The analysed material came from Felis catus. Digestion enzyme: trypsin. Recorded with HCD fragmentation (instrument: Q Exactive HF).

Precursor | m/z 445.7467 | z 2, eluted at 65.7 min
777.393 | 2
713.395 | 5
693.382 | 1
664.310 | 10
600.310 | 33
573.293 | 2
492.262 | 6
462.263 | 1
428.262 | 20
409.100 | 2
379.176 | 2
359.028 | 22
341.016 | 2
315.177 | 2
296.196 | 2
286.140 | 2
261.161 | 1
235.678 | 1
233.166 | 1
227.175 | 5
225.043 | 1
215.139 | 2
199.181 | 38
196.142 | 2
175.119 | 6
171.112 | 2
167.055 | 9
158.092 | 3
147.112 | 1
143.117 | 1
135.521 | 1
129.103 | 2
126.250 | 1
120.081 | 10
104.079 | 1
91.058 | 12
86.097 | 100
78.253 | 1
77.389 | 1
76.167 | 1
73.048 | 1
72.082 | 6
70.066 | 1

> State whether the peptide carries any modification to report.
Yes, it has oxidation on M7.

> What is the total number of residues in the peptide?
Length: 8 residues.

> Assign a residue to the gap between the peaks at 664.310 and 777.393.
The match is leucine or isoleucine (L/I): gap 113.083, residue mass 113.084.

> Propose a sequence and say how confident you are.
1. LLGDLGM(ox)R (confidence 0.98)

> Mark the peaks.
86.10: immonium L/I
199.18: a2
600.31: y6-64
428.26: y4-64
664.31: y6
492.26: y4
175.12: y1
227.18: b2
713.40: y7-64
158.09: y1-17
777.39: y7
171.11: int(LG)
315.18: y3-64
286.14: int(LGD)
379.18: y3
143.12: int(LG-28)

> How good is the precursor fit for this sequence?
The error is +10.9 ppm relative to the theoretical m/z of 445.7418.

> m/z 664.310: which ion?
m/z 664.310 is assigned as y6, that is, the last 6 residues (GDLGMR), charge 1+.

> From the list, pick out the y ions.
y1, y3, y4, y6 and y7.

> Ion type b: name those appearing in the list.
b2.